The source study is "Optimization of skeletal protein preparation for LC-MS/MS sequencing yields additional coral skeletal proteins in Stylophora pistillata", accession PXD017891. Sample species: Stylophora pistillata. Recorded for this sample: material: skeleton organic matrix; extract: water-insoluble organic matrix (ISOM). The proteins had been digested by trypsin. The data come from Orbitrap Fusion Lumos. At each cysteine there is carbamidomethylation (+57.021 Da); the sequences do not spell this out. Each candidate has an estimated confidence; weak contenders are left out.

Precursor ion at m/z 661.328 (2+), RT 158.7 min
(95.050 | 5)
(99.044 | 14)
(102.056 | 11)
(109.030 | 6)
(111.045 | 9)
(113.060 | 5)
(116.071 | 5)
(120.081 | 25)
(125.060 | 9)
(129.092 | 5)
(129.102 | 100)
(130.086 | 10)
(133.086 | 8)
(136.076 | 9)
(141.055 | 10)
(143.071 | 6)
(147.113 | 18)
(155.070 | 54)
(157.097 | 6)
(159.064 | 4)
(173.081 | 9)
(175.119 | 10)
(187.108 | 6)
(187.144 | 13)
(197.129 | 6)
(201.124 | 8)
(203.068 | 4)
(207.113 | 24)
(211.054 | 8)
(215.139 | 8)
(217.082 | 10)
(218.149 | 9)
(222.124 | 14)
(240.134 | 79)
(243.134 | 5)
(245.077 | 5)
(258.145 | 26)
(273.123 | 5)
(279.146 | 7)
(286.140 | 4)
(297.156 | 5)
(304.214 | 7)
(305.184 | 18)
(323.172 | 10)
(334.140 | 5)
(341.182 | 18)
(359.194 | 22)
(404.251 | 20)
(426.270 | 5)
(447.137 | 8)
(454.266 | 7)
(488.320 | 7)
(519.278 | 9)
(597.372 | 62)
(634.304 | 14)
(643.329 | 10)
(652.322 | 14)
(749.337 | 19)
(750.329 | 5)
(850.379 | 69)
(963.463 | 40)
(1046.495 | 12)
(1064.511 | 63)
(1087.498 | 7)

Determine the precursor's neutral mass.
The m/z less the proton mass (1.00728), all multiplied by 2, is 1320.641 Da.

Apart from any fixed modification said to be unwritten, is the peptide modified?
No modification to report.

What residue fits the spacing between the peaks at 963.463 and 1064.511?
The gap equals 101.048 and corresponds to threonine (T), which has a residue mass of 101.048.

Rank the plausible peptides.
{"EKTITDDDVSAK": "99%"}

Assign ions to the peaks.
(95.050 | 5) [unknown]
(99.044 | 14) [unknown]
(102.056 | 11) [a1]
(109.030 | 6) [unknown]
(111.045 | 9) [unknown]
(113.060 | 5) [unknown]
(116.071 | 5) [unknown]
(120.081 | 25) [unknown]
(125.060 | 9) [unknown]
(129.092 | 5) [unknown]
(129.102 | 100) [y1-18]
(130.086 | 10) [y1-17]
(133.086 | 8) [unknown]
(136.076 | 9) [unknown]
(141.055 | 10) [unknown]
(143.071 | 6) [unknown]
(147.113 | 18) [y1]
(155.070 | 54) [unknown]
(157.097 | 6) [unknown]
(159.064 | 4) [unknown]
(173.081 | 9) [unknown]
(175.119 | 10) [unknown]
(187.108 | 6) [internal VS]
(187.144 | 13) [internal TI-28]
(197.129 | 6) [internal TI-18]
(201.124 | 8) [y2-17]
(203.068 | 4) [unknown]
(207.113 | 24) [unknown]
(211.054 | 8) [unknown]
(215.139 | 8) [internal TI]
(217.082 | 10) [internal TD]
(218.149 | 9) [y2]
(222.124 | 14) [unknown]
(240.134 | 79) [b2-18]
(243.134 | 5) [unknown]
(245.077 | 5) [unknown]
(258.145 | 26) [b2]
(273.123 | 5) [unknown]
(279.146 | 7) [unknown]
(286.140 | 4) [unknown]
(297.156 | 5) [unknown]
(304.214 | 7) [unknown]
(305.184 | 18) [y3]
(323.172 | 10) [unknown]
(334.140 | 5) [unknown]
(341.182 | 18) [b3-18]
(359.194 | 22) [b3]
(404.251 | 20) [y4]
(426.270 | 5) [unknown]
(447.137 | 8) [internal TDDD]
(454.266 | 7) [b4-18]
(488.320 | 7) [unknown]
(519.278 | 9) [y5]
(597.372 | 62) [unknown]
(634.304 | 14) [y6]
(643.329 | 10) [unknown]
(652.322 | 14) [precursor-18^2+]
(749.337 | 19) [y7]
(750.329 | 5) [unknown]
(850.379 | 69) [y8]
(963.463 | 40) [y9]
(1046.495 | 12) [y10-18]
(1064.511 | 63) [y10]
(1087.498 | 7) [unknown]